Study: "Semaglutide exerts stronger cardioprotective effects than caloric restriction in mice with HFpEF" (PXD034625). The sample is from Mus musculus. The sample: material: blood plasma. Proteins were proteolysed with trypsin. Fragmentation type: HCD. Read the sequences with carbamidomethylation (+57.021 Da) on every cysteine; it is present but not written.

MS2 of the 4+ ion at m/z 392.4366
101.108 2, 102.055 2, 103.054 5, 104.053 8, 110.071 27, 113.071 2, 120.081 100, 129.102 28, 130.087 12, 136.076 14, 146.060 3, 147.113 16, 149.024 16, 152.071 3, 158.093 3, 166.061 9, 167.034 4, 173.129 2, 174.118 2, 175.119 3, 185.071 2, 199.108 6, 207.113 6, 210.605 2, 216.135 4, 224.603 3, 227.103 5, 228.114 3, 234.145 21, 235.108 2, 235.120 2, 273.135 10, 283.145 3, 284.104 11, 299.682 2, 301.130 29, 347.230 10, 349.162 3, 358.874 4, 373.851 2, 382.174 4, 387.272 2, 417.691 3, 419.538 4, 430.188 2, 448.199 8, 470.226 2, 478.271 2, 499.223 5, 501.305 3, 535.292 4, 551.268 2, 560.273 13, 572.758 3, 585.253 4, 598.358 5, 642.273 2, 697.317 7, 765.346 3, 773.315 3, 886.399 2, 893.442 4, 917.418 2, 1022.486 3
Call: FYHPEKDDGMLSK
P(correct): 0.99
Next best: -
Precursor error: -0.7 ppm | Backbone bonds with an ion: 11 of 12 | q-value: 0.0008 | From protein: Complement C3 (C3, P01027) | Measured neutral mass: 1565.717 Da
Fragment ions: imm F at 120.081 | internal-YH at 301.130 | y1-H2O at 129.102 | imm H at 110.071 | y2 at 234.145 | y1 at 147.113 | imm Y at 136.076 | y10 2+ at 560.273 | y1-NH3 at 130.087 | internal-YH-CO at 273.135 | y3 at 347.230 | b3 at 448.199 | imm M at 104.053 | internal-PE-CO at 199.108 | internal-PE at 227.103 | y2-H2O at 216.135 | y11 3+ at 419.538 | y8 at 893.442 | y5 at 535.292 | internal-PEKDD at 585.253 | y7 at 765.346 | a2 at 283.145 | y9 at 1022.486 | b3 2+ at 224.603 | internal-PEKD at 470.226 | internal-PEKDDG at 642.273 | imm K at 101.108 | internal-HP at 235.120 | y10-H2O 2+ at 551.268 | y10 3+ at 373.851 | b3-H2O at 430.188 | imm E at 102.055 | y4 at 478.271 | y3 2+ at 174.118 | b7 at 917.418